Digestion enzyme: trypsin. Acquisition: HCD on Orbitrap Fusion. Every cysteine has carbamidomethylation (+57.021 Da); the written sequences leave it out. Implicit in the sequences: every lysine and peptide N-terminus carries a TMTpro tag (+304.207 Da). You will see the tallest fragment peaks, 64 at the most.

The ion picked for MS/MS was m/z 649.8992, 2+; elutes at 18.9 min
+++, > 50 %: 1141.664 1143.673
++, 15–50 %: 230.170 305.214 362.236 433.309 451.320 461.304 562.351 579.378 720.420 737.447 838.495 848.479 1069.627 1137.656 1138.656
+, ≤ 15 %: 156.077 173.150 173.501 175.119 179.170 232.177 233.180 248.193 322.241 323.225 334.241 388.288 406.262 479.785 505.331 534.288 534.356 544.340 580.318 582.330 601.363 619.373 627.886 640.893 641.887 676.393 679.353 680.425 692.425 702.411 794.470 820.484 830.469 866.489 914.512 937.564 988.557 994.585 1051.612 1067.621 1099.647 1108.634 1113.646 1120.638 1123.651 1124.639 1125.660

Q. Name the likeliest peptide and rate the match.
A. GVTGTQK (confidence 0.99)

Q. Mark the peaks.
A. y1 = 451.320, b1 = 362.236, b2 = 461.304, y4 = 737.447, b3 = 562.351, whole tag = 305.214, y5 = 838.495, a2 = 433.309, y2 = 579.378, b6 = 848.479, b5 = 720.420, b4 = 619.373, y3 = 680.425, p-H2O++ = 640.893, y5-H2O = 820.484, a5 = 692.425, b6-H2O = 830.469, y6 = 937.564, b5-H2O = 702.411, a1 = 334.241, b3-H2O = 544.340, a3 = 534.356, b4-H2O = 601.363

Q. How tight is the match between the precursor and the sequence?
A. theoretical_mz=649.8998; error=-1.0 ppm.

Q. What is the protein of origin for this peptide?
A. HECT-type E3 ubiquitin transferase (Hecw2, D4ADD3), residues 112 to 118.